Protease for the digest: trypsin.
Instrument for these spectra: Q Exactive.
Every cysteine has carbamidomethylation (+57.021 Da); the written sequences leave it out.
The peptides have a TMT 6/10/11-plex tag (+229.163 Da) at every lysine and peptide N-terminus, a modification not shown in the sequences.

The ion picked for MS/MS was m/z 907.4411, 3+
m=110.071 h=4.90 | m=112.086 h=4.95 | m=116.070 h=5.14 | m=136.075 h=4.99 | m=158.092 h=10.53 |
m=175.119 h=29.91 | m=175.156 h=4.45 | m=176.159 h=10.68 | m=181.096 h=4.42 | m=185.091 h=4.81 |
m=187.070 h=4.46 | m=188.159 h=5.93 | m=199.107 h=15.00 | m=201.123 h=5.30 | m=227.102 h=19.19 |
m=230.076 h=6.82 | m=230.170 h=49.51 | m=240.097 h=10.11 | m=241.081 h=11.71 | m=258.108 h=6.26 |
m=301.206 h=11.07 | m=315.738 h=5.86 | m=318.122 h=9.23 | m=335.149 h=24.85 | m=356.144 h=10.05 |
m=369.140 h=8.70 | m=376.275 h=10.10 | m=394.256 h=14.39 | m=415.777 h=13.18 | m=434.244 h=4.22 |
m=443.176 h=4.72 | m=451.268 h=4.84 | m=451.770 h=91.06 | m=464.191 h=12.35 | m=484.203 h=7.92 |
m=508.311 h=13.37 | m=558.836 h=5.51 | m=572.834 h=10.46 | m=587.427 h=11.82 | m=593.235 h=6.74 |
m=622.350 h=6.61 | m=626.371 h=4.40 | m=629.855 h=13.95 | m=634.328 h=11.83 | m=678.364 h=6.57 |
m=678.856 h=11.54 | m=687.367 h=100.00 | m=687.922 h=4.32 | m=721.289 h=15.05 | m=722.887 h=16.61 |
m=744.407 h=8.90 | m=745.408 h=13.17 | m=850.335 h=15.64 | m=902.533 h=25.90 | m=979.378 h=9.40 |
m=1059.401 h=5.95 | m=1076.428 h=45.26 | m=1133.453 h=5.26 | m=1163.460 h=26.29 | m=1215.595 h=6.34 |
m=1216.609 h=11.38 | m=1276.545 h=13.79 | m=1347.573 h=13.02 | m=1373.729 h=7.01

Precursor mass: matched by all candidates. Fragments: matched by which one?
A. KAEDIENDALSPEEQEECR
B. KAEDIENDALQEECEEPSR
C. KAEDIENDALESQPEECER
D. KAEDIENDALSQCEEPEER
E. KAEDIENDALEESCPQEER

A, which is KAEDIENDALSPEEQEECR. Looking at matched b and y ions, we get 21 for A, 14 for B, 16 for C, 15 for D and 14 for E.

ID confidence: 0.99
Ions assigned:
| m/z | ion |
|---|---|
| 687.367 | b8^2+ |
| 451.770 | b4^2+ |
| 230.170 | tag ion |
| 1076.428 | y8 |
| 175.119 | y1 |
| 1163.460 | y9 |
| 902.533 | b4 |
| 335.149 | y2 |
| 227.102 | int PE |
| 722.887 | b9^2+ |
| 850.335 | y6 |
| 721.289 | y5 |
| 199.107 | int PE-28 |
| 394.256 | b3^2+ |
| 629.855 | b7^2+ |
| 1276.545 | y10 |
| 508.311 | b5^2+ |
| 1347.573 | y11 |
| 464.191 | y3 |
| 587.427 | b1 |
| 678.856 | b8-17^2+ |
| 158.092 | y1-17 |
| 572.834 | b6^2+ |
| 240.097 | int EQ-18 |
| 356.144 | int PEE |
| 979.378 | y7 |
| 318.122 | y2-17 |
| 484.203 | int PEEQ |
| 1373.729 | b8 |
| 230.076 | int ND |
| 593.235 | y4 |
| 678.364 | b8-18^2+ |
| 258.108 | int EQ |
| 1059.401 | y8-17 |
| 201.123 | int LS |
| 112.086 | imm R-17 |
| 185.091 | int SP |
| 443.176 | int SPEE |
| 187.070 | int DA |